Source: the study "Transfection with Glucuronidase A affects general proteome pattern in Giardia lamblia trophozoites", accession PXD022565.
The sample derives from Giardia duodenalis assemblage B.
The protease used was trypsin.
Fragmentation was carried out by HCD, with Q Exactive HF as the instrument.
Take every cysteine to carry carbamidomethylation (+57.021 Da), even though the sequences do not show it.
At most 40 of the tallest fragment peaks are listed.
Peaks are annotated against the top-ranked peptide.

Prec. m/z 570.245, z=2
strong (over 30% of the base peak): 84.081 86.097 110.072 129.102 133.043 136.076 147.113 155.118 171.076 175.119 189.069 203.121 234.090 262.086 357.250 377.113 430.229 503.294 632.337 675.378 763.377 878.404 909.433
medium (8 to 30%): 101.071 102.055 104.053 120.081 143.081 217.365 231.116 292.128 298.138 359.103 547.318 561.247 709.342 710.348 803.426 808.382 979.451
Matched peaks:
y1 +R: 175.119
y4 +SQL: 503.294
y5 +E: 632.337
y6 +M: 763.377
y7 +D: 878.404
y8 +T: 979.451
b2 +CT: 262.086
b3 +D: 377.113
b3-H2O: 359.103
a1: 133.043
a2: 234.090
L/I immonium: 86.097
Q immonium: 101.071
E immonium: 102.055
M immonium: 104.053
Likeliest peptide: CTDMESQLR
ID confidence: 99%
Modified residues: only the fixed ones
Calculated mass: 1138.4747 Da
Order not shown by the fragments: S6-L8